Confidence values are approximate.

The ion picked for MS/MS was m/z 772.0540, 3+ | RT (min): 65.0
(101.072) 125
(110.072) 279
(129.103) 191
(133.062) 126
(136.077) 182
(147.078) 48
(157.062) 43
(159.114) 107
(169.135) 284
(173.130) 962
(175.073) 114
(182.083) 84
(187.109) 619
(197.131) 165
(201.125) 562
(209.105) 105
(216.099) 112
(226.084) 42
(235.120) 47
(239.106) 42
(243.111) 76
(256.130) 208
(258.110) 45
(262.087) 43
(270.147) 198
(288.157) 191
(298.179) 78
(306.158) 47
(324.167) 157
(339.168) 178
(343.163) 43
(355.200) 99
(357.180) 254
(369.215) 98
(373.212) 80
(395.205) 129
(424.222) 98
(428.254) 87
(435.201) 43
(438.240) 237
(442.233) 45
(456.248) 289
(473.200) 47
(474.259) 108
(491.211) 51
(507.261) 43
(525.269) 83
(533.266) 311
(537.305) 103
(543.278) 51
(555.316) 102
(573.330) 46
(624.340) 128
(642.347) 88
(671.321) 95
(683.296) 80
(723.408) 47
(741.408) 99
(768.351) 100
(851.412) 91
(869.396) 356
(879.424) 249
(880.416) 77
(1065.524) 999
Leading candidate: SLSSVVSVTSSSQPVTC(+57.02)NVAHPA
Confidence: 90%
PTMs: carbamidomethylation on C17 | Chemical formula: C96H160N28O36S | Monoisotopic mass: 2313.1271 Da | Precursor mass error: +5.7 ppm | Explained intensity: 71% | Cleavages seen: 10 of 22 | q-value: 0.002 | Precursor neutral mass: 2313.140 Da | Specificity: one end was not made by the enzyme | Residues whose order the peaks leave open: S1-L2, S4-V5, S7-Q13, P14-V15, C17-V19, P22-A23
Ion assignments: 101.07 imm. Q, 110.07 imm. H, 147.08 int(SS-CO), 157.06 int(SS-H2O), 169.14 int(PV-CO), 173.13 a(2), 175.07 int(SS), 187.11 y(2), 197.13 int(PV), 201.13 b(2), 209.11 int(AH), 216.10 int(SQ), 235.12 int(HP), 262.09 int(TC(+57.02)), 270.15 b(3)-H2O, 288.16 b(3), 298.18 int(PVT), 306.16 y(3)-H2O, 324.17 y(3), 357.18 b(4)-H2O, 373.21 int(SSVV), 395.21 y(4), 435.20 y(8)++, 456.25 b(5)-H2O, 474.26 b(5), 533.27 y(10)++, 555.32 b(6)-H2O, 573.33 b(6), 642.35 b(7)-H2O, 671.32 int(PVTC(+57.02)NV), 741.41 b(8)-H2O, 768.35 y(7), 869.40 y(8), 1065.52 y(10)

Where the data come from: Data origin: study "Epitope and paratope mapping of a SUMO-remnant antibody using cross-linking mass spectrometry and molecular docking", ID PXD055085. The sample material stems from Oryctolagus sp. 'Rabbit_OD'. Recorded for this sample: material: purified SUMO-remnant antibody; treatment: cross-linked with NQTGG peptide (DSS). Digestion of the proteins employed chymotrypsin.